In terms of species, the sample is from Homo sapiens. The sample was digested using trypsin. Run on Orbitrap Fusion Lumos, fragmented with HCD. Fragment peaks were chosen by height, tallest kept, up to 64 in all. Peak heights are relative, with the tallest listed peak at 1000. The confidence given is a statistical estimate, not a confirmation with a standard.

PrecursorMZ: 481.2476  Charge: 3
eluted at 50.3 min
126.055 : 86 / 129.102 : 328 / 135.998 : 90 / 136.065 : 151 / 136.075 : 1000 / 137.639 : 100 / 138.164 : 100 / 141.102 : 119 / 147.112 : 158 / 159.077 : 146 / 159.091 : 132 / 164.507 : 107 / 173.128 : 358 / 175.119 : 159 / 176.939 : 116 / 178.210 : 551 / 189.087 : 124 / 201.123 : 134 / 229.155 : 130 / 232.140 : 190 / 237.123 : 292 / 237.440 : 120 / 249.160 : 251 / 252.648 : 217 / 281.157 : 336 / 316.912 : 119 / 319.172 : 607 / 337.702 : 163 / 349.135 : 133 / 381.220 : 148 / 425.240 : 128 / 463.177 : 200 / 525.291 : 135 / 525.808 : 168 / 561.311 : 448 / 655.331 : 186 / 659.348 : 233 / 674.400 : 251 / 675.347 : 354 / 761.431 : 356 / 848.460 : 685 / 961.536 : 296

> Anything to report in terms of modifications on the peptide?
Yes, the peptide bears a diglycine remnant of ubiquitin on K9.

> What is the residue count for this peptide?
Peptide length = 12 residues.

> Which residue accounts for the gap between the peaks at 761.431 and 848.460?
Measured gap 87.029 versus residue mass 87.032: a match to serine (S).

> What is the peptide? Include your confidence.
ESTYLSSLK[+114.0429]GSR
P(correct): 0.99

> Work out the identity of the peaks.
* 136.075 = immonium Y
* 173.128 = int. LS-CO
* 175.119 = y1
* 189.087 = a2
* 201.123 = int. LS
* 281.157 = y4²⁺
* 319.172 = y3
* 337.702 = y5²⁺
* 381.220 = y6²⁺
* 463.177 = b4-H2O
* 561.311 = y4
* 674.400 = y5
* 761.431 = y6
* 848.460 = y7
* 961.536 = y8

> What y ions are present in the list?
y1, y3, y4, y5, y6, y7 and y8.

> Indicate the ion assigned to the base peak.
That's immonium Y at m/z 136.075, in other words the immonium ion of tyrosine.

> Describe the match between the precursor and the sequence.
From the calculated m/z, 481.2476, an error of +0.1 ppm follows.

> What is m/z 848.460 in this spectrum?
The ion y7 gives the peak at m/z 848.460; it corresponds to the last 7 residues (SSLKGSR), charge 1+.